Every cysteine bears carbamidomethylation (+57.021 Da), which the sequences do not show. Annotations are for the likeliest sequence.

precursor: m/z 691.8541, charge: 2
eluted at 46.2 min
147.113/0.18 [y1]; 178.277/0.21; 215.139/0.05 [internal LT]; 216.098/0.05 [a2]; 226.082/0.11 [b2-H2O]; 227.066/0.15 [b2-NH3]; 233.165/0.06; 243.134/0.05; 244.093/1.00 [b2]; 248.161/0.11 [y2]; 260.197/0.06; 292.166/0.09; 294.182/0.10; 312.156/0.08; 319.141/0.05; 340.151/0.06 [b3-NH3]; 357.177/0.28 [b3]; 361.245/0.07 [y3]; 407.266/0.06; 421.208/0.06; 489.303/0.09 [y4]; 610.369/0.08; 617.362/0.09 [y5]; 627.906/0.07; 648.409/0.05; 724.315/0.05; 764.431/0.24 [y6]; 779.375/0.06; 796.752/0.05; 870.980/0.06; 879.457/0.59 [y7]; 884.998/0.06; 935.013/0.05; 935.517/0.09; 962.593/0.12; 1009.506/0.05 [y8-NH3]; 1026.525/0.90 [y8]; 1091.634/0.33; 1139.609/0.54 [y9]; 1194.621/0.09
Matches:
1. DQLFDFQQLTK (99%)
PTMs: none
Chemical formula: C63H95N15O20
Intensity explained: 70%
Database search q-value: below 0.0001
Protein's organism: Homo sapiens

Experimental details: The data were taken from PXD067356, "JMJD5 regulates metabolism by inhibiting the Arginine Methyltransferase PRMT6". Organisms in this study: Homo sapiens and Mus musculus. Sample details: genotype: JMJD5 catalytically dead mutant. Proteins were cut into peptides with trypsin. Mass spectrometer Orbitrap Fusion Lumos, fragmentation HCD.